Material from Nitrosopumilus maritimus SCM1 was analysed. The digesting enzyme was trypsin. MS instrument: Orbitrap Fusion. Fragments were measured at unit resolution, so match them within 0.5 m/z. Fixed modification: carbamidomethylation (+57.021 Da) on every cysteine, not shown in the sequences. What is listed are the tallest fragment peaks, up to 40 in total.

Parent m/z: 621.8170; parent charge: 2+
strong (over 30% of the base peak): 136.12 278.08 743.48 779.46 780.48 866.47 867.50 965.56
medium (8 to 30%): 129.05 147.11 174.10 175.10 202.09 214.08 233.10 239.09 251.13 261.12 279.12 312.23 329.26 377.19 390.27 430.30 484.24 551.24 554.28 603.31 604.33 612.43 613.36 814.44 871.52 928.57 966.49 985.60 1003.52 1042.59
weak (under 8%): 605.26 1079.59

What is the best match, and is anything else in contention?
#1 YNVSPQEIHR | firm

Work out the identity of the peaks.
y1	175.10
y2	312.23
y4	554.28
y6	779.46
y6++	390.27
y7	866.47
y8	965.56
y9	1079.59
b2	278.08
b3	377.19
b2-NH3	261.12
y6 isotope	780.48
y7 isotope	867.50
y8 isotope	966.49

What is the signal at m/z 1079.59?
m/z 1079.59, ion y9, the last 9 residues (NVSPQEIHR), charge 1+.